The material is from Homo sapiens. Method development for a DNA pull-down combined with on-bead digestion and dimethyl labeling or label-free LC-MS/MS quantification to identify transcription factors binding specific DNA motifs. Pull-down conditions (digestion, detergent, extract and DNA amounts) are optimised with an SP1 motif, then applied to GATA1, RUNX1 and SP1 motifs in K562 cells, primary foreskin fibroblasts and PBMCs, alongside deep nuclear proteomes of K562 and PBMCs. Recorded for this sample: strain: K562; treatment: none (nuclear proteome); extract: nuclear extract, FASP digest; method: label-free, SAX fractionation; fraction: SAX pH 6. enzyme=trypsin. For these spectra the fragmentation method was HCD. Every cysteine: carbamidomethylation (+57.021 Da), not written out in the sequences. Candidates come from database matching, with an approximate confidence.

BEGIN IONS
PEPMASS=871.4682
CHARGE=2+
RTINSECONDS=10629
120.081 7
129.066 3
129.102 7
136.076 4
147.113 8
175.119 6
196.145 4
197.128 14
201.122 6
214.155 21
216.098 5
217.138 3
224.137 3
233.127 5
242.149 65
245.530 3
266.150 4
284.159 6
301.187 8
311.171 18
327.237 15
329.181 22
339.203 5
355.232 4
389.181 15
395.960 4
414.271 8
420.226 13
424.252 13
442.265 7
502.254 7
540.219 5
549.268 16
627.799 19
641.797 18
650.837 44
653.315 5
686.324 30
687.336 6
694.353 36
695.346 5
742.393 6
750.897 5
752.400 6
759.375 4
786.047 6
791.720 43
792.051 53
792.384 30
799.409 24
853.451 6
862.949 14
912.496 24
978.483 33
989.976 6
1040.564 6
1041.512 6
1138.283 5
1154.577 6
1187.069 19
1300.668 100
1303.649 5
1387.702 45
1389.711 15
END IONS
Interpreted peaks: 147.113 y1 +K | 420.226 y3 +CL | 549.268 y4 +E | 686.324 y5 +H | 799.409 y6 +L | 912.496 y7 +I | 1040.564 y8 +Q | 1300.668 y10 +PY | 650.837 y10^2 | 1387.702 y11 +S | 694.353 y11^2 | 750.897 y12^2 +L | 129.066 b2 +AG | 242.149 b3 +L | 355.232 b4 +L | 442.265 b5 +S | 129.102 y1-18 | 224.137 b3-18 | 424.252 b5-18 | 214.155 a3 | 327.237 a4 | 414.271 a5 | 862.949 precursor-17^2 | 201.122 int. LS | 389.181 int. PYQ | 540.219 int. LHEC | 136.076 immonium Y
Match: AGLLSPYQILHECLK, secure
Modified residues: only the fixed ones | Molecular formula: C79H128N20O22S | Mass error: -0.8 ppm | Intensity explained: 56% | Bonds covered: 11 of 14 | Species: Homo sapiens | Neutral mass: 1740.922 Da | Order taken from the database: A1-G2, P6-Y7, C13-L14